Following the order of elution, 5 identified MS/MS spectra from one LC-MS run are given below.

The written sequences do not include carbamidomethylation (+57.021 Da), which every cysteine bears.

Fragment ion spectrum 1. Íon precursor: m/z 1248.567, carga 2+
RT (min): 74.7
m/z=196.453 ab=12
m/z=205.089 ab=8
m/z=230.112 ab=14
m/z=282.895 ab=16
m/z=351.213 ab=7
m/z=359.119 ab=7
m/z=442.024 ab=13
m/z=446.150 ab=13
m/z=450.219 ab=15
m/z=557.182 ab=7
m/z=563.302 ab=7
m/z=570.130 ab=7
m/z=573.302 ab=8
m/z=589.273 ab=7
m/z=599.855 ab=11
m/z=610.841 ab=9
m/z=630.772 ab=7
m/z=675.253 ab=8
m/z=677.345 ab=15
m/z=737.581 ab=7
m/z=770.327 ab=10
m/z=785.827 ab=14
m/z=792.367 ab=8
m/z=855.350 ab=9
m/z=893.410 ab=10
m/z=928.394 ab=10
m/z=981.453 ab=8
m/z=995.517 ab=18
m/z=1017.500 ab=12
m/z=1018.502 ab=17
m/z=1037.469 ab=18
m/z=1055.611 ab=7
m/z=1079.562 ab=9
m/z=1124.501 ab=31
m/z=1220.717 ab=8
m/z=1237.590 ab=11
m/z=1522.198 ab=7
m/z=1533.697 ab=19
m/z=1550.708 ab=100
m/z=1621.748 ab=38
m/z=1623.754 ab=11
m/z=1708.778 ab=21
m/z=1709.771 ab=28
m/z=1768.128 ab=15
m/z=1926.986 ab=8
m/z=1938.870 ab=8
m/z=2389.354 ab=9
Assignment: TQSQDDLSAPSELSGSTDNLSESK - almost certain
Explained peaks: [(230.112, "b2"), (359.119, "internal-QDD"), (446.150, "internal-SQDD"), (450.219, "y4"), (563.302, "y5"), (675.253, "b6"), (677.345, "y6"), (770.327, "b7-H2O"), (792.367, "y7"), (893.410, "y8"), (928.394, "b9-H2O"), (1037.469, "y10"), (1124.501, "y11"), (1237.590, "y12"), (1533.697, "y15-NH3"), (1550.708, "y15"), (1621.748, "y16"), (1708.778, "y17"), (1709.771, "y17 isotope")]

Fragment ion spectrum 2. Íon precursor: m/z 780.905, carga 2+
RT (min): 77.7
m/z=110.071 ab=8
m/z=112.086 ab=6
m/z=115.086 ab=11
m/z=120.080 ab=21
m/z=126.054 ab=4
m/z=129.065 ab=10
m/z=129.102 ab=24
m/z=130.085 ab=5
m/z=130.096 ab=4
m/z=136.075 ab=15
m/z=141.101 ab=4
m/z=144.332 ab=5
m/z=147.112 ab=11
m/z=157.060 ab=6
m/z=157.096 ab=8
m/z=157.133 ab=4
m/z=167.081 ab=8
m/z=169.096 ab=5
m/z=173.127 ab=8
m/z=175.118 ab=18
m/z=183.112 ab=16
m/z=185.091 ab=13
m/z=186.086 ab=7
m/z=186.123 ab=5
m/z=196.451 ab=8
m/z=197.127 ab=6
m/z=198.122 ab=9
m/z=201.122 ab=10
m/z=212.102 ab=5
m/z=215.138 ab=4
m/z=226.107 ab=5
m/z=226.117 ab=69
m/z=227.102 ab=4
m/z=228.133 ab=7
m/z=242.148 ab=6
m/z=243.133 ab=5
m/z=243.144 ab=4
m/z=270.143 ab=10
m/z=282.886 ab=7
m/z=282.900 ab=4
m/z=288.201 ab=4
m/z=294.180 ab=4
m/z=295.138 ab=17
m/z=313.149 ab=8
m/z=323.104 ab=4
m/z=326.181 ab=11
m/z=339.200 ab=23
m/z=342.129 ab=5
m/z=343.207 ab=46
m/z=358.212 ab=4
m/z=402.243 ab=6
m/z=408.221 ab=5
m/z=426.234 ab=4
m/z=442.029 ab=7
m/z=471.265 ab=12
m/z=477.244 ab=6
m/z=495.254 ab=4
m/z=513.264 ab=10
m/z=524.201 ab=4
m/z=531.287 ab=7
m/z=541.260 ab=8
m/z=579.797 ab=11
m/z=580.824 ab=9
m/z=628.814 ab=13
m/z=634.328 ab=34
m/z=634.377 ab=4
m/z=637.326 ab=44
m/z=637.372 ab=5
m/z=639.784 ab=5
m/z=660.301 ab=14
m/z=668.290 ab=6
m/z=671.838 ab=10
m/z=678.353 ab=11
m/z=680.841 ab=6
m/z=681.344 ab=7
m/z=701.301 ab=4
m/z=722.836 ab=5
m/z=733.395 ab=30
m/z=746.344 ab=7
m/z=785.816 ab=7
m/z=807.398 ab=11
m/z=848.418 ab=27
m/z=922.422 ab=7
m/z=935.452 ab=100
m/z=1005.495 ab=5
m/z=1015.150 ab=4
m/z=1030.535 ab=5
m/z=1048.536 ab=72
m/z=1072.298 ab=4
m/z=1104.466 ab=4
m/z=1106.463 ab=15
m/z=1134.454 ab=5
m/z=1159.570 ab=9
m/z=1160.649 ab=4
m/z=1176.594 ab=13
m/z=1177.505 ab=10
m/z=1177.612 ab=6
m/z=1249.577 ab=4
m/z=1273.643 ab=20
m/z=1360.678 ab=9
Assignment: LSSPQLSDVYQPAR - almost certain
Explained peaks: [(112.086, "imm. R-NH3"), (136.075, "imm. Y"), (141.101, "internal-PA-CO"), (157.096, "internal-SP-CO"), (167.081, "internal-SP-H2O"), (169.096, "internal-PA"), (173.127, "a2"), (175.118, "y1"), (183.112, "b2-H2O"), (185.091, "internal-SP"), (198.122, "internal-PQ-CO"), (201.122, "b2"), (226.117, "internal-PQ"), (242.148, "internal-QL"), (270.143, "b3-H2O"), (295.138, "internal-SPQ-H2O"), (313.149, "internal-SPQ"), (326.181, "y3-NH3"), (339.200, "internal-PQL"), (343.207, "y3"), (426.234, "internal-SPQL"), (471.265, "y4"), (495.254, "b5-H2O"), (513.264, "b5"), (541.260, "internal-PQLSD"), (579.797, "y10-H2O(2+)"), (628.814, "y11-NH3(2+)"), (634.328, "y5"), (637.326, "y11(2+)"), (671.838, "y12-H2O(2+)"), (680.841, "y12(2+)"), (681.344, "y12(2+) isotope"), (733.395, "y6"), (848.418, "y7"), (935.452, "y8"), (1030.535, "y9-H2O"), (1048.536, "y9"), (1159.570, "y10-NH3"), (1176.594, "y10"), (1273.643, "y11"), (1360.678, "y12")]

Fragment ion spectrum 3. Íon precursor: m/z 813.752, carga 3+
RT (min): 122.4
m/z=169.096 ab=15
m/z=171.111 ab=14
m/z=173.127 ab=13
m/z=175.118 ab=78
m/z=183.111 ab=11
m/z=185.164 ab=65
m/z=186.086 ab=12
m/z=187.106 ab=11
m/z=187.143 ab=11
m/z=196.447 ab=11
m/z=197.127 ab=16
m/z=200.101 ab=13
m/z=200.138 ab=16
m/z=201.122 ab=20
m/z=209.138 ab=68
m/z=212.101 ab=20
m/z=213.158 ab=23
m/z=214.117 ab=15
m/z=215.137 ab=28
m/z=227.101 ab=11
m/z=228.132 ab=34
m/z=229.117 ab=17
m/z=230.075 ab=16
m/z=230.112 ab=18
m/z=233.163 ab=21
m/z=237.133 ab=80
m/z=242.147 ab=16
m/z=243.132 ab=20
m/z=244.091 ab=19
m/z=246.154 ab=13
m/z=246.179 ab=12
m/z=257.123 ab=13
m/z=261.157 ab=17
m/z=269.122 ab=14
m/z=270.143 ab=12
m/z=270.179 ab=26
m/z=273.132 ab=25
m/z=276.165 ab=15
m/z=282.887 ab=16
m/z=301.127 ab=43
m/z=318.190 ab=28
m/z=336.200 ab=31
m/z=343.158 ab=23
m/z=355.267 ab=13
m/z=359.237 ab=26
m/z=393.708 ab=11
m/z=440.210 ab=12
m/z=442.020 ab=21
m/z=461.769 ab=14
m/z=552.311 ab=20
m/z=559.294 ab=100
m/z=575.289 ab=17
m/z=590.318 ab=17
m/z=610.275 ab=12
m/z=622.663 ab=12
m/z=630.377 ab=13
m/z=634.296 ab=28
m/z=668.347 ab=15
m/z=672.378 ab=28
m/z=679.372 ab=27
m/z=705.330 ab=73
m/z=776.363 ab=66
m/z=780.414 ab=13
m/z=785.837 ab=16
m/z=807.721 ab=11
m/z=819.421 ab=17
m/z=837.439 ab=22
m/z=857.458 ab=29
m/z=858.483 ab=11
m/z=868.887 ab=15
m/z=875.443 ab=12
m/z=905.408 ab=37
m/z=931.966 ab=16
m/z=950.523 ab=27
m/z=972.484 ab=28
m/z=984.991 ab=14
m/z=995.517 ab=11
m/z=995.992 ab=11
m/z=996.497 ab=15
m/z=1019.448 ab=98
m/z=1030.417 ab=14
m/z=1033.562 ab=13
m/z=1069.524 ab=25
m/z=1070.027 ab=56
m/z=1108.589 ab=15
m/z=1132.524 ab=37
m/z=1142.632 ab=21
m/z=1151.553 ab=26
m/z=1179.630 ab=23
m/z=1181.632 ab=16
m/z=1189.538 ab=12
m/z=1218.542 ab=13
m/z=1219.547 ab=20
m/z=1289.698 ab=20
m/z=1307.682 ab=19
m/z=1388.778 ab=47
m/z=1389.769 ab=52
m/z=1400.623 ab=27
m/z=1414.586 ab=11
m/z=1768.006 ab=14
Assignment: LELSHVTGITGAQINEAACDLAR - almost certain
Explained peaks: [(175.118, "y1"), (212.101, "internal-TGA-H2O"), (215.137, "a2"), (230.112, "internal-TGA"), (243.132, "b2"), (246.154, "y2"), (257.123, "internal-GAQ"), (359.237, "y3"), (590.318, "b12(2+)"), (634.296, "y5"), (679.372, "b6"), (705.330, "y6"), (776.363, "y7"), (780.414, "b7"), (837.439, "b8"), (905.408, "y8"), (950.523, "b9"), (1019.448, "y9"), (1033.562, "b10-H2O"), (1108.589, "b11"), (1132.524, "y10"), (1179.630, "b12"), (1307.682, "b13")]
Probable second peptide in the scan: HVVFGQVVEGLDVVK/2 at m/z 812.96, with b2 237.133, y2 246.179, b3 336.200, y6 630.377, b6 668.347, y8 858.483, b9 995.517, y11 1142.632, y12 1289.698

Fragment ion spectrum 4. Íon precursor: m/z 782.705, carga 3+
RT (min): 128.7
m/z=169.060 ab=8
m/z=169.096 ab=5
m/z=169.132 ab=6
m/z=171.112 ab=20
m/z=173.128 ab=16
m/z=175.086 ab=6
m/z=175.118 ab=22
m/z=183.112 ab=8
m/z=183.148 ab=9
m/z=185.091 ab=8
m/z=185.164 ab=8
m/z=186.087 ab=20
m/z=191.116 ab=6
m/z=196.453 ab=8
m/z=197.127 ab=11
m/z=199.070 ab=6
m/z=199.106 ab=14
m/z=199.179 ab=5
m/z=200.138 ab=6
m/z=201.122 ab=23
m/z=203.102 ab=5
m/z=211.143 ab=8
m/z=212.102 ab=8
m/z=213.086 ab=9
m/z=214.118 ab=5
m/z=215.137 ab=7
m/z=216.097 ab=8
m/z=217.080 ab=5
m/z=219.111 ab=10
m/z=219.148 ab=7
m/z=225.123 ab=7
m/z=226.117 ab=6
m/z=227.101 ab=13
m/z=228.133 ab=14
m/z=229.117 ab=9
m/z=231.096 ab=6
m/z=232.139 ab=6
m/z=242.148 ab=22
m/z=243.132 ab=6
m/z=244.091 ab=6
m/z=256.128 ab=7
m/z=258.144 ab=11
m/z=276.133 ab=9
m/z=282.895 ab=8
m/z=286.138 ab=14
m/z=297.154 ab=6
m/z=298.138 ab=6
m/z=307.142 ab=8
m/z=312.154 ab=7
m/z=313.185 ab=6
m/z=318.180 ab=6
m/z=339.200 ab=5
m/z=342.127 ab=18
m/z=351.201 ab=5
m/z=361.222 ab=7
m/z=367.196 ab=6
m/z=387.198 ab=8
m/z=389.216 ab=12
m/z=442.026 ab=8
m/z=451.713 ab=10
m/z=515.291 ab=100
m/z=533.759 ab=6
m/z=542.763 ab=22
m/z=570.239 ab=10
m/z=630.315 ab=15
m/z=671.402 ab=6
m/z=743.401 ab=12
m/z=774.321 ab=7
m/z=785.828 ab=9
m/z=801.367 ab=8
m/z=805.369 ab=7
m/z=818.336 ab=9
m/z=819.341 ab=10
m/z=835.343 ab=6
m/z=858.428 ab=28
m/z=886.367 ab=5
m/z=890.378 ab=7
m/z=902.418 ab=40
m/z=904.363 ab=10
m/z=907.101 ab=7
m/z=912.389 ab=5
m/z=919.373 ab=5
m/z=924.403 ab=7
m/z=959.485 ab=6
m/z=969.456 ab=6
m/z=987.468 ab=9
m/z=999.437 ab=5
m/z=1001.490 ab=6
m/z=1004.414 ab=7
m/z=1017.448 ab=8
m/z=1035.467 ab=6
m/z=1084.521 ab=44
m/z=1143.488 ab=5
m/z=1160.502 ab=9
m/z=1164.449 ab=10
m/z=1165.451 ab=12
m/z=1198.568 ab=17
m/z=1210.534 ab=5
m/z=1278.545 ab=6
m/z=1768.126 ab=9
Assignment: VTFNEEDSIINPEDIDPSVGR - almost certain
Explained peaks: [(173.128, "a2"), (175.118, "y1"), (183.112, "b2-H2O"), (201.122, "b2"), (232.139, "y2"), (342.127, "internal-PED"), (515.291, "y5"), (533.759, "y10-H2O(2+)"), (542.763, "y10(2+)"), (570.239, "internal-PEDID"), (630.315, "y6"), (743.401, "y7"), (835.343, "b7"), (858.428, "y8"), (904.363, "b8-H2O"), (969.456, "y9-H2O"), (987.468, "y9"), (1017.448, "b9-H2O"), (1035.467, "b9"), (1084.521, "y10"), (1198.568, "y11")]

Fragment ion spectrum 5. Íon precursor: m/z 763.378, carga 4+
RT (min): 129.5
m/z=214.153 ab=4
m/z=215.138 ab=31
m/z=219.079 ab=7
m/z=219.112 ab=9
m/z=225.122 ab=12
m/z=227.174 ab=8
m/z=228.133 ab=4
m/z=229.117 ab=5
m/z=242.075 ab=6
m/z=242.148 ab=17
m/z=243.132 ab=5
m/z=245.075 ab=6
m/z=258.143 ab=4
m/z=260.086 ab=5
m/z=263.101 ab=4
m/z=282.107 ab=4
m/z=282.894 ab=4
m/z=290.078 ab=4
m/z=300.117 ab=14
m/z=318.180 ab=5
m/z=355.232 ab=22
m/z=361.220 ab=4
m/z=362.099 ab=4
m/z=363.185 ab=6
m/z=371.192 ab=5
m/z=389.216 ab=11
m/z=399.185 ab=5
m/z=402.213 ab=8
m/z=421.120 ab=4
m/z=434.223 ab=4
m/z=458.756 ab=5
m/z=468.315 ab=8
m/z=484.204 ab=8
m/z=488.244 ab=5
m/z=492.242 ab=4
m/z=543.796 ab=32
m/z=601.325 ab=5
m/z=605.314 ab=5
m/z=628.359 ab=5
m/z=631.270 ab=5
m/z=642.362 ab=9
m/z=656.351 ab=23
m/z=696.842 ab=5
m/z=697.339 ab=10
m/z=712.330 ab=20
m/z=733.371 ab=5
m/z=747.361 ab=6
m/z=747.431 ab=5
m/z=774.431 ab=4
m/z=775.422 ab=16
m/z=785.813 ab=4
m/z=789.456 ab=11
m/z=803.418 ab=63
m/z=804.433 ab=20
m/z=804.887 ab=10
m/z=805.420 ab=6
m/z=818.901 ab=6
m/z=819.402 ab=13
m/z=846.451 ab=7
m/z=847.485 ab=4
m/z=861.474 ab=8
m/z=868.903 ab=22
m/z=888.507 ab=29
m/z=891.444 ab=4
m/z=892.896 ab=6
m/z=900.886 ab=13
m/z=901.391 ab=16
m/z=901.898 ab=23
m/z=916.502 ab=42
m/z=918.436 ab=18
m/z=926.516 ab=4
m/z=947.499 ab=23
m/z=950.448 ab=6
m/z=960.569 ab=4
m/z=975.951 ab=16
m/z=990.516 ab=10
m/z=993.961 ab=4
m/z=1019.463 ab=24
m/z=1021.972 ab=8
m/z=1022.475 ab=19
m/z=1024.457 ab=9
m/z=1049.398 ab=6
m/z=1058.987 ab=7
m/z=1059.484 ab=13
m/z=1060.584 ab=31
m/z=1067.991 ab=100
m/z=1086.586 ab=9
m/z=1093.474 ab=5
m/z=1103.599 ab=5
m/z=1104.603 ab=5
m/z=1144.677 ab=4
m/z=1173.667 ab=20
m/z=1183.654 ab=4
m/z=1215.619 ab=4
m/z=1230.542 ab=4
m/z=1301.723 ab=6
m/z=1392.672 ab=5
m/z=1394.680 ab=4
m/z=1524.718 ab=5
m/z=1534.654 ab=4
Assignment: GRPITMFIPSDVENYEDVRTELPSER - highly likely
Explained peaks: [(282.107, "internal-PSD-H2O"), (300.117, "internal-PSD"), (399.185, "internal-PSDV"), (402.213, "b7(2+)"), (458.756, "b8(2+)"), (488.244, "y4"), (543.796, "y9(2+)"), (601.325, "y5"), (628.359, "a6"), (656.351, "b6"), (712.330, "y18(3+)"), (747.361, "y12(2+)"), (775.422, "a7"), (803.418, "b7"), (868.903, "y14(2+)"), (888.507, "a8"), (916.502, "b8"), (918.436, "y15(2+)"), (975.951, "y16(2+)"), (1019.463, "y17(2+)"), (1058.987, "y18-H2O(2+)"), (1059.484, "y18-NH3(2+)"), (1067.991, "y18(2+)"), (1086.586, "y9"), (1215.619, "b11")]
Probable second peptide in the scan: EIGSDFLMCEIENGGTLGSKK/3 at m/z 762.37, with b2 243.132, y8 747.431, y9 861.474, y10 990.516, y11 1103.599, y13 1392.672

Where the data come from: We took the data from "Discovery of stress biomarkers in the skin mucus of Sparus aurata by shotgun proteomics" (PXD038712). The sample was taken from Sparus aurata. The sample: material: skin mucus; treatment: repeated net-handling. The protease used was trypsin. Instrument: Q Exactive.